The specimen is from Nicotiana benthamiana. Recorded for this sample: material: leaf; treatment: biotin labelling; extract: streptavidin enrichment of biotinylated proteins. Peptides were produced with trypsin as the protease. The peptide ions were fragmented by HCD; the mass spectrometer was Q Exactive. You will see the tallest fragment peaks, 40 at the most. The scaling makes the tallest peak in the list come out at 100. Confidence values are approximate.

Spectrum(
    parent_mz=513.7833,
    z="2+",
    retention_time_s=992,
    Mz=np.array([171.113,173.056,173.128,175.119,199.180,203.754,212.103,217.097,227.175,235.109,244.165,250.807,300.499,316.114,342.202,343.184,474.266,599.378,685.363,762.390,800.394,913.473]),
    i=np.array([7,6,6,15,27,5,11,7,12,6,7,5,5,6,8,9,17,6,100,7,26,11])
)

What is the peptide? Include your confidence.
ILDPNPTTR - high, 95%

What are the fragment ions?
175.12 = y1 | 199.18 = a2 | 212.10 = int. PN | 227.18 = b2 | 342.20 = b3 | 343.18 = y6^2 | 474.27 = y4 | 685.36 = y6 | 800.39 = y7 | 913.47 = y8

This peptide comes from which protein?
non-specific serine/threonine protein kinase (LOC104223278, A0A1U7VZ00, Nicotiana sylvestris), residues 248 to 256 (shared; other genes: 3).

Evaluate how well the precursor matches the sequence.
The calculated m/z equals 513.7826; accordingly, the error equals +1.4 ppm.

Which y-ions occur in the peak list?
y1, y4, y6, y7 and y8.

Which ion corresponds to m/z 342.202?
Ion b3 is the peak at m/z 342.202: the first 3 residues (ILD), charge 1+.